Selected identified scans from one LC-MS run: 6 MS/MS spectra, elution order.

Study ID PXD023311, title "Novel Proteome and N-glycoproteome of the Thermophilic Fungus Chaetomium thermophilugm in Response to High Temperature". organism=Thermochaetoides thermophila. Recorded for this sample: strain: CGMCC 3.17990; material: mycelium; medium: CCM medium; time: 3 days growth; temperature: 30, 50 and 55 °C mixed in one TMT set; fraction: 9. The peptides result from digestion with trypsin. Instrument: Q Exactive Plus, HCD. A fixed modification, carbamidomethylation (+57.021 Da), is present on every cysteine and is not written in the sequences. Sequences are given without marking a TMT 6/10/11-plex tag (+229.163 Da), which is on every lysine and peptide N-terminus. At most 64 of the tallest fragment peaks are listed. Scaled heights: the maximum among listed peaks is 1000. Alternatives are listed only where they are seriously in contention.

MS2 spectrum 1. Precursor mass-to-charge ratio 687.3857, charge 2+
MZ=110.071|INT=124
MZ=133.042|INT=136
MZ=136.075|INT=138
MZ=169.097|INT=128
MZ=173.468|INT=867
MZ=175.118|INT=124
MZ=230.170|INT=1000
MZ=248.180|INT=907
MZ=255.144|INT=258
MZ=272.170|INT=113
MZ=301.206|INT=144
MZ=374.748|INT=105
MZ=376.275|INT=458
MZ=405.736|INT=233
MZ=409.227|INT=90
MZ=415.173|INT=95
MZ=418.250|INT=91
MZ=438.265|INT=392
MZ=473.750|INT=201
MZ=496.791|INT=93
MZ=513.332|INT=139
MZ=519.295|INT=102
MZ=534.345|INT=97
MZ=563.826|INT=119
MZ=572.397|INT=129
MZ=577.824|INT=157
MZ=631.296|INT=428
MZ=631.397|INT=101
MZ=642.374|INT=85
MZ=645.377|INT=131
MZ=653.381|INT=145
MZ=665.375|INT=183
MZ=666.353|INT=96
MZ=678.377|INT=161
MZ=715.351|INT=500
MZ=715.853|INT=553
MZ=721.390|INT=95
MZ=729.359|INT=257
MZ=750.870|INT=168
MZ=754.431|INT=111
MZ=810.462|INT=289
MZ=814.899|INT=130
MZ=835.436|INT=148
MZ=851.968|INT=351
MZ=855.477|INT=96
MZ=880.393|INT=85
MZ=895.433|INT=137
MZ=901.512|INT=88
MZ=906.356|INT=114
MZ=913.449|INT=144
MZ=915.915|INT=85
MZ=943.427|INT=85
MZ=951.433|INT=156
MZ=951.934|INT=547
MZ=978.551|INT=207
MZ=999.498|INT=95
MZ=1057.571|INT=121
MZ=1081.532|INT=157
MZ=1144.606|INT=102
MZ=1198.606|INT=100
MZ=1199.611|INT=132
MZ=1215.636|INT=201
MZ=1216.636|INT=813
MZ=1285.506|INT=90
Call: STTTTNYK
Assignment confidence: very likely
Elemental formula: C54[13C]8H102N12[15N]2O20 | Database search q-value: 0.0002 | Protein's organism: Chaetomium thermophilum | Neutral mass: 1372.757 Da | Order not fixed by the main ion series: none
Identified fragments: {"y1": 376.275, "y3": 653.381, "y4": 754.431, "y5": 855.477, "y7": 1057.571, "b2": 418.250, "b3": 519.295, "b5": 721.390, "b6": 835.436, "parent-H2O^2": 678.377, "imm(Y)": 136.075, "intact tag": 230.170}

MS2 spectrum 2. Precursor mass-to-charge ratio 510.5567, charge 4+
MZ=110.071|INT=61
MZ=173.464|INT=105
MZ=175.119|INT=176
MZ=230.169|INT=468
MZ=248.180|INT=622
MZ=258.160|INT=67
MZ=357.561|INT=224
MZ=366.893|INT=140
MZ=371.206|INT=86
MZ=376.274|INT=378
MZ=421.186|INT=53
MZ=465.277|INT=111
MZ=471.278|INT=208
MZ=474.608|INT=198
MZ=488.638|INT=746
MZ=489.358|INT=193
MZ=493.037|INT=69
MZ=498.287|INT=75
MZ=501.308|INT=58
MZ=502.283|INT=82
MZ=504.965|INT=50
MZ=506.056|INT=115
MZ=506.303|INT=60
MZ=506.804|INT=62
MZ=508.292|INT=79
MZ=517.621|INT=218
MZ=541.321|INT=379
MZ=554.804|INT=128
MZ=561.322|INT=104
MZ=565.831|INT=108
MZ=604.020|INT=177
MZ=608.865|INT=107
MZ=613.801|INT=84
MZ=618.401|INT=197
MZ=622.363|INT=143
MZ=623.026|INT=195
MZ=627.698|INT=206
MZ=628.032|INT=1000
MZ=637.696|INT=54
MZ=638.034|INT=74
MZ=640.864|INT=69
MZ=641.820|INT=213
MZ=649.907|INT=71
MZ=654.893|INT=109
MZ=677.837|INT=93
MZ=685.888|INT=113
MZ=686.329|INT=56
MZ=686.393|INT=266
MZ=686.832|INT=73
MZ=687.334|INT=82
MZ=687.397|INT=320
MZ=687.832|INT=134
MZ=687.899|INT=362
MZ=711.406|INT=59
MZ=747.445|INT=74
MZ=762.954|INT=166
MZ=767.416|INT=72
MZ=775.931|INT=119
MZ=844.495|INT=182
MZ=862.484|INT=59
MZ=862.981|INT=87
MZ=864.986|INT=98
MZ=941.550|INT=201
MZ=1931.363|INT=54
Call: ERPEKPPEEIK
Assignment confidence: near certain
Elemental formula: C83[13C]12H158N19[15N]3O26 | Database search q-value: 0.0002 | Protein's organism: Chaetomium thermophilum | Neutral mass: 2038.198 Da | Order not fixed by the main ion series: E1-R2, P3-E4
Identified fragments: {"y1": 376.274, "y2": 489.358, "y3": 618.401, "y4": 747.445, "y5": 844.495, "y6": 941.550, "y6^2": 471.278, "y7^2": 649.907, "y9^2": 762.954, "b2^2": 258.160, "b4^2": 371.206, "b5^3": 366.893, "b8^2": 711.406, "b8^3": 474.608, "b9^2": 775.931, "b9^3": 517.621, "b2-NH3": 498.287, "b5-NH3^2": 541.321, "b9-NH3^2": 767.416, "parent-H2O^4": 506.056, "parent-NH3^4": 506.303, "intact tag": 230.169}

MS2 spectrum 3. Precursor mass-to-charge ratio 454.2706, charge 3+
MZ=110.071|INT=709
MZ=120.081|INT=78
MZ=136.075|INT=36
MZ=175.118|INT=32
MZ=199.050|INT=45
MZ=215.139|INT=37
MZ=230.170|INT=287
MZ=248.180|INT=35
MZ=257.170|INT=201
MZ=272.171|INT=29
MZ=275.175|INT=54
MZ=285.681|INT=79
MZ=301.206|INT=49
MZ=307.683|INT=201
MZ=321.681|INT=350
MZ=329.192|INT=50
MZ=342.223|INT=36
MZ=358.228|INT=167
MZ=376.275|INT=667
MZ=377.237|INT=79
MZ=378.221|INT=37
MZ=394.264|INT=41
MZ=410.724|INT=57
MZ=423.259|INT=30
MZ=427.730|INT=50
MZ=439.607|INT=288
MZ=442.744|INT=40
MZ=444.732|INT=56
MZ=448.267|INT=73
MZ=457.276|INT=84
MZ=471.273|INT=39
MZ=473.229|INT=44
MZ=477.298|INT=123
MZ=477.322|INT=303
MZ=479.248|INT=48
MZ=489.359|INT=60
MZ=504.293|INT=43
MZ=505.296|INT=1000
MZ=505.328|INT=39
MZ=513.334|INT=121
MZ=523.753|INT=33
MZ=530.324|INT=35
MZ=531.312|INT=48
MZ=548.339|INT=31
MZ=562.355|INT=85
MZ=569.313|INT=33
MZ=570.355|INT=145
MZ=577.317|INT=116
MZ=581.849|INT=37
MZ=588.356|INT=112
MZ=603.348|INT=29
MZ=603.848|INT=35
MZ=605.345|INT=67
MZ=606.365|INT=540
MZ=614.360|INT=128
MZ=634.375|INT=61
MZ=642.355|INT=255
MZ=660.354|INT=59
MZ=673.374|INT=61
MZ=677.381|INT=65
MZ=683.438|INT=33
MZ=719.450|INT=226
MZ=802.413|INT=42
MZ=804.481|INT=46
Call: AGFHLETK
Assignment confidence: near certain
Elemental formula: C57[13C]8H103N13[15N]2O16 | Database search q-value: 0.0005 | Protein's organism: Chaetomium thermophilum | Neutral mass: 1359.790 Da | Order not fixed by the main ion series: none
Identified fragments: {"y1": 376.275, "y2": 477.322, "y3": 606.365, "y4": 719.450, "b1": 301.206, "b2": 358.228, "b3": 505.296, "b4": 642.355, "b4^2": 321.681, "b5^2": 378.221, "b6^2": 442.744, "y3-H2O": 588.356, "a3": 477.298, "a4": 614.360, "parent-H2O^3": 448.267, "imm(H)": 110.071, "imm(F)": 120.081, "intact tag": 230.170}

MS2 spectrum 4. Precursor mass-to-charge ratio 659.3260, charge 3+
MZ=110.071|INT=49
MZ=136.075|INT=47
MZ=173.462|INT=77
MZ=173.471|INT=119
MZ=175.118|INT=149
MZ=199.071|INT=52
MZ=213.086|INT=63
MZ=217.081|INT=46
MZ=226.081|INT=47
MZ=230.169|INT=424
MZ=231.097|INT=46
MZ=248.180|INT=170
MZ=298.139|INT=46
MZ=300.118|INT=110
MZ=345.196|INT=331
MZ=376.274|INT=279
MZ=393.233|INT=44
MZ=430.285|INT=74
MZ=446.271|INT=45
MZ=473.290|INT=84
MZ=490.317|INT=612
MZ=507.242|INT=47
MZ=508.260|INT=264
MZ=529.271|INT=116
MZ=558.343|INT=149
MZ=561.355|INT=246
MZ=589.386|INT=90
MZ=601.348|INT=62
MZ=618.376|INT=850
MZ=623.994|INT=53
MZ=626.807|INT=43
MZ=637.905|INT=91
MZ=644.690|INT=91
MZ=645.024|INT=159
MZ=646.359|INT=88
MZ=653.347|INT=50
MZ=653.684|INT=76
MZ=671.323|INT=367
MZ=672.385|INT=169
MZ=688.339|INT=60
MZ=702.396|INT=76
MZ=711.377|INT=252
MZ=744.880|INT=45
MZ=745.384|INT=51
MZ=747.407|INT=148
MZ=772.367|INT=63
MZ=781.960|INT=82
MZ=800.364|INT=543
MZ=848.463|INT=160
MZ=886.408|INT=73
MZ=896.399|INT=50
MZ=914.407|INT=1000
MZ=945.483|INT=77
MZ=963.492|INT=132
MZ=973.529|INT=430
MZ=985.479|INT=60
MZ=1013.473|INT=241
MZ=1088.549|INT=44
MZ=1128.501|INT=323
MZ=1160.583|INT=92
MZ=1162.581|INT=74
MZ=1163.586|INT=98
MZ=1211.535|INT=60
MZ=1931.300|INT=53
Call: YDYENVDTEGANK
Assignment confidence: near certain
Elemental formula: C80[13C]8H132N18[15N]2O31 | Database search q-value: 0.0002 | Protein's organism: Chaetomium thermophilum | Neutral mass: 1974.956 Da | Order not fixed by the main ion series: T8-E9
Identified fragments: {"y1": 376.274, "y2": 490.317, "y3": 561.355, "y4": 618.376, "y6": 848.463, "y7": 963.492, "b1": 393.233, "b2": 508.260, "b3": 671.323, "b4": 800.364, "b5": 914.407, "b6": 1013.473, "b7": 1128.501, "y2-NH3": 473.290, "y4-NH3": 601.348, "y7-H2O": 945.483, "b5-H2O": 896.399, "b8-H2O": 1211.535, "a4": 772.367, "a5": 886.408, "a6": 985.479, "int DT-H2O": 199.071, "int TE-H2O": 213.086, "int DT": 217.081, "int TE": 231.097, "imm(Y)": 136.075, "intact tag": 230.169}

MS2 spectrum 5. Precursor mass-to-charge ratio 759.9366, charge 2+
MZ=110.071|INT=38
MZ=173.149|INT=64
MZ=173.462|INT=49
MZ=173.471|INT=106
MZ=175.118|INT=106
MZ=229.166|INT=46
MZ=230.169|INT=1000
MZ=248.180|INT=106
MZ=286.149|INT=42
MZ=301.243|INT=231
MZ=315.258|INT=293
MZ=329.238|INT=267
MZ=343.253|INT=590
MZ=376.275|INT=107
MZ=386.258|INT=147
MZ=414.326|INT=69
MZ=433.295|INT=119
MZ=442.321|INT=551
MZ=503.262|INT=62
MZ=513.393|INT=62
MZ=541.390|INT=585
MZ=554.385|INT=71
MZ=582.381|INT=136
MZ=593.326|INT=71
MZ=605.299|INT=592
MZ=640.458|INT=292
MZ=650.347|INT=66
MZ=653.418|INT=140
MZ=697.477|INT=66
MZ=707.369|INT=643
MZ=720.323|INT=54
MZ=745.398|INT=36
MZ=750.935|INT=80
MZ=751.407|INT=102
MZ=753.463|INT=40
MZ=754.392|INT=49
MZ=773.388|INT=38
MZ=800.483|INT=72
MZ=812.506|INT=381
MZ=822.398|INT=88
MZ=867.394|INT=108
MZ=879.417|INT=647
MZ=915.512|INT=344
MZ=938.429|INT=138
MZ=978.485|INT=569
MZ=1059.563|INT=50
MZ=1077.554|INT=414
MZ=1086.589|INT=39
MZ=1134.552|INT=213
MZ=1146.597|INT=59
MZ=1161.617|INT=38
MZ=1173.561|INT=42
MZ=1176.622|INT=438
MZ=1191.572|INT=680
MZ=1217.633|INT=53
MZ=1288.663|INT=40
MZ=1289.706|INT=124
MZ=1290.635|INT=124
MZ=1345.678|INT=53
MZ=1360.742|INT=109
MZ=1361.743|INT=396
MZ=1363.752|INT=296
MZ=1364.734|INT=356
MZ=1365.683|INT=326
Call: IVVVGDGGCGK
Assignment confidence: near certain
Elemental formula: C60[13C]8H117N15[15N]2O19S | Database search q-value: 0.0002 | Protein's organism: Chaetomium thermophilum | Neutral mass: 1517.859 Da | Order not fixed by the main ion series: none
Identified fragments: {"y1": 376.275, "y2": 433.295, "y3": 593.326, "y4": 650.347, "y5": 707.369, "y6": 822.398, "y7": 879.417, "y8": 978.485, "y9": 1077.554, "y10": 1176.622, "b1": 343.253, "b2": 442.321, "b3": 541.390, "b4": 640.458, "b5": 697.477, "b6": 812.506, "a1": 315.258, "a2": 414.326, "a3": 513.393, "parent-H2O^2": 750.935, "intact tag": 230.169}
Further peaks fit a co-eluting peptide: VGPVAFDSGSAAGR (2+, m/z 760.41): y1 175.118, b2 386.258, b4 582.381, y7 605.299, b5 653.418, y8 720.323, b6 800.483, y9 867.394, b7 915.512, y10 938.429, b9 1059.563, y12 1134.552, b10 1146.597, y13 1191.572, b11 1217.633, b12 1288.663

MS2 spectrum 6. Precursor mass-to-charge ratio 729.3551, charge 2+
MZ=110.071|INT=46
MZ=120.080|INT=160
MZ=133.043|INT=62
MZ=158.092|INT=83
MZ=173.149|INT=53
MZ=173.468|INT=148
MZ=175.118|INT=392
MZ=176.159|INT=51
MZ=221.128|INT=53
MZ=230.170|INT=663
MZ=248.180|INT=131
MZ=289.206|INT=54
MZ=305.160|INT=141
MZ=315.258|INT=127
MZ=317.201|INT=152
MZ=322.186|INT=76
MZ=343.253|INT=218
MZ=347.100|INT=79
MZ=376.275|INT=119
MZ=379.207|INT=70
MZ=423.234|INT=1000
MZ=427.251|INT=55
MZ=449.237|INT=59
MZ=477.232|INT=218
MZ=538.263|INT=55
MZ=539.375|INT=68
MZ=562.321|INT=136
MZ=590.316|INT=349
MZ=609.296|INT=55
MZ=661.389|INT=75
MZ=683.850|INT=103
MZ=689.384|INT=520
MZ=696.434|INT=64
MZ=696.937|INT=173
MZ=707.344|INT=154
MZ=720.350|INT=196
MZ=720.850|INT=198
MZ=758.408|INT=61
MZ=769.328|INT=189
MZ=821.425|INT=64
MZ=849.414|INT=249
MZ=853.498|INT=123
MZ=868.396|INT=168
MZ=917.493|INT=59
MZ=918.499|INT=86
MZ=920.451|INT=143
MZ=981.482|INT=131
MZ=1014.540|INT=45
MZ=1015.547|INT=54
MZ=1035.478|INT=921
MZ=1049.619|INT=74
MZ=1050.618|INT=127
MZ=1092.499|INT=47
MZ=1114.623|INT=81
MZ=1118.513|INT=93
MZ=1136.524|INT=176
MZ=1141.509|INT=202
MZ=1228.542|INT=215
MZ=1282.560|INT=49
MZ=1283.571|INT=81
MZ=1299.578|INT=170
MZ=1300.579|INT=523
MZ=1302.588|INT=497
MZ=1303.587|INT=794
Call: SCLVCADTFR
Assignment confidence: near certain
Elemental formula: C58[13C]4H101N16[15N]O19S2 | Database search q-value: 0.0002 | Protein's organism: Chaetomium thermophilum | Neutral mass: 1456.696 Da | Order not fixed by the main ion series: none
Identified fragments: {"y1": 175.118, "y2": 322.186, "y3": 423.234, "y4": 538.263, "y5": 609.296, "y6": 769.328, "y7": 868.396, "y8": 981.482, "y9": 1141.509, "b1": 317.201, "b2": 477.232, "b3": 590.316, "b4": 689.384, "b5": 849.414, "b6": 920.451, "b7": 1035.478, "b8": 1136.524, "y1-NH3": 158.092, "y2-NH3": 305.160, "b8-H2O": 1118.513, "a1": 289.206, "a2": 449.237, "a3": 562.321, "a4": 661.389, "parent-H2O^2": 720.350, "int CAD": 347.100, "imm(F)": 120.080, "imm(C(cam))": 133.043, "intact tag": 230.170, "parent-H2O^2 isotope": 720.850}